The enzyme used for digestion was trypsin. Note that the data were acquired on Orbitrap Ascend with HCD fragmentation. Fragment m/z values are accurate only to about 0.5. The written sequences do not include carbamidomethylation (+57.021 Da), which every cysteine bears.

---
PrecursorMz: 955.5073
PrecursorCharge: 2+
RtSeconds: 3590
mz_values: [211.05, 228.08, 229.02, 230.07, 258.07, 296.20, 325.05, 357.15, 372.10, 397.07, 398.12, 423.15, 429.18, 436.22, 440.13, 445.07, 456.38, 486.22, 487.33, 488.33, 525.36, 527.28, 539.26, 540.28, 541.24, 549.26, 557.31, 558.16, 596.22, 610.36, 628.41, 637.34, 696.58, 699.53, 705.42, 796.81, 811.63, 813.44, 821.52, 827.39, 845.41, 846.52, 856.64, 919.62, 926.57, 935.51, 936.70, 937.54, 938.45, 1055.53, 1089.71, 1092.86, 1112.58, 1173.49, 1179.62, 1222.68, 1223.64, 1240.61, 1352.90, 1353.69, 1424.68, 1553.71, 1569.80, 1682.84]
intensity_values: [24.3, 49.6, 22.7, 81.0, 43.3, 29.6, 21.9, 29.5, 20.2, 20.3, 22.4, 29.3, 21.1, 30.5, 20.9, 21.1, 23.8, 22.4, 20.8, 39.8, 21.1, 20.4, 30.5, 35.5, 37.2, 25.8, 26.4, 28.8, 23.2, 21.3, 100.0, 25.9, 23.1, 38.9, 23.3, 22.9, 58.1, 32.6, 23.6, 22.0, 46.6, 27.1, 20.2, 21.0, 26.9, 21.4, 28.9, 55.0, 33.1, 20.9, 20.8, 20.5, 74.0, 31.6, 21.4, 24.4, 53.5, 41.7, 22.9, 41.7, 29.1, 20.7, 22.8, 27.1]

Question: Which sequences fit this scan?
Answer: VQLDTIQGELNAPTQFK[+8.0142]
Est. probability: 99%

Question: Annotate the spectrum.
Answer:
b2-NH3: 211.05
b2: 228.08
b4: 456.38
b5-H2O: 539.26
b5-NH3: 540.28
b5: 557.31
y5-H2O: 610.36
y5: 628.41
y6: 699.53
y7: 813.44
y8: 926.57
y9: 1055.53
y10: 1112.58
y11-H2O: 1222.68
y11-NH3: 1223.64
y11: 1240.61
y12: 1353.69
y14: 1569.80
y15: 1682.84

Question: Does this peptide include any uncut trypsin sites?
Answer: No missed cleavages.

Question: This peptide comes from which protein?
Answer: Nucleoporin p54 (NUP54, Q7Z3B4), residues 412 to 428.

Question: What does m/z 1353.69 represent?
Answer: m/z 1353.69 = y12; the last 12 residues (IQGELNAPTQFK), charge 1+.

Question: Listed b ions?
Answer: b2, b4 and b5.